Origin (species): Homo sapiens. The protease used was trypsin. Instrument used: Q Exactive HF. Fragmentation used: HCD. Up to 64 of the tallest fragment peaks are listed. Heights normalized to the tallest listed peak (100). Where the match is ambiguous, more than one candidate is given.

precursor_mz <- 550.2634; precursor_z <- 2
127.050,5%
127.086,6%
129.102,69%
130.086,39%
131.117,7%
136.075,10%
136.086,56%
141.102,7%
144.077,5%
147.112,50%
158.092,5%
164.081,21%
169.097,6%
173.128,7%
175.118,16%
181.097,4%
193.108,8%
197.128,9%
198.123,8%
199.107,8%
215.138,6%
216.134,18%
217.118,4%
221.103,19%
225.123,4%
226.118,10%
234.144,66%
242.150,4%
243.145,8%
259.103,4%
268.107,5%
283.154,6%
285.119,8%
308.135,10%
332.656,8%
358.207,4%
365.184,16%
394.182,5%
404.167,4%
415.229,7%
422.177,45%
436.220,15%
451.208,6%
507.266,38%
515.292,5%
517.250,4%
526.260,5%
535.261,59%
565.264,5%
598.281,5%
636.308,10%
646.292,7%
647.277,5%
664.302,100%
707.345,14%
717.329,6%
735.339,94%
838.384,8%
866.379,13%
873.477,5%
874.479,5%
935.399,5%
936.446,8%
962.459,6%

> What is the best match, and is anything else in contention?
[+26.0157]-HGSNIEAMSK (highly likely, 90%)

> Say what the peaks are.
- y1, 147.11
- y2, 234.14
- y3, 365.18
- y4, 436.22
- y5, 565.26
- y9, 936.45
- b1, 164.08
- b2, 221.10
- b3, 308.14
- b4, 422.18
- b5, 535.26
- b6, 664.30
- b6^2, 332.66
- b7, 735.34
- b8, 866.38
- y1-H2O, 129.10
- y1-NH3, 130.09
- y2-H2O, 216.13
- y2-NH3, 217.12
- b4-H2O, 404.17
- b5-H2O, 517.25
- b6-H2O, 646.29
- b6-NH3, 647.28
- b7-H2O, 717.33
- b9-H2O, 935.40
- a1, 136.09
- a2, 193.11
- a4, 394.18
- a5, 507.27
- a6, 636.31
- a7, 707.35
- a8, 838.38
- internal-GSN, 259.10

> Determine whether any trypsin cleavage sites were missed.
No missed sites.

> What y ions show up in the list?
y1, y2, y3, y4, y5 and y9.

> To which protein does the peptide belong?
Acetyl-CoA acetyltransferase, cytosolic (ACAT2, Q9BWD1), residues 224 to 233.

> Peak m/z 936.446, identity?
The signal at m/z 936.446 corresponds to y9, namely the last 9 residues (GSNIEAMSK), charge 1+.